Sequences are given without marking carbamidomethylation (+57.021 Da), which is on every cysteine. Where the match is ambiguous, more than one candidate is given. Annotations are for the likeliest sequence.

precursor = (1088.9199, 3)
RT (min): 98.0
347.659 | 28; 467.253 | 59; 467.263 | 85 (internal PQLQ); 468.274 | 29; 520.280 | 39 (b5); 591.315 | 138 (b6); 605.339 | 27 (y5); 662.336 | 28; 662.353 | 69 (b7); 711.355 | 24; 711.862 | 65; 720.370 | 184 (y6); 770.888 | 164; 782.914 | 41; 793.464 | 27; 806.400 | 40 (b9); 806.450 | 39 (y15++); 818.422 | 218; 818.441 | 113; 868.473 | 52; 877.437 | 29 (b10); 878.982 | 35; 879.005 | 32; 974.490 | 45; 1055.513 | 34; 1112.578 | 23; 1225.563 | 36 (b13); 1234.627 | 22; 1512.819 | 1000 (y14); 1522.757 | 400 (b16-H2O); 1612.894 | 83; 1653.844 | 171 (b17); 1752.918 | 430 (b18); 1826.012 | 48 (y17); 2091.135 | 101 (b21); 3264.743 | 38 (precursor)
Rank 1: VTYGVAAGSANAYTLTLVPQLQGGLVDGM(ox)ILR - probable
Mods: oxidation on M29 | Calculated monoisotopic mass: 3263.7224 Da | Share of listed intensity explained: 72% | Cleavages seen: 12 of 31 | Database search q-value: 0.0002 | Protein: Tail fiber protein (A0A6M4B7C7) | Precursor neutral mass: 3263.738 Da | Stretches of unproven order: V1-V5, G8-S9, N11-Y13, T14-L15, T16-L17, P19-L21, Q22-V26, G28-R32

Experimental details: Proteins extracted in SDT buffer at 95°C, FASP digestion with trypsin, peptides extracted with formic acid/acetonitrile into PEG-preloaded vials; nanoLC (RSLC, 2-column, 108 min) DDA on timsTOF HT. Enzyme: trypsin. MS used: timsTOF HT.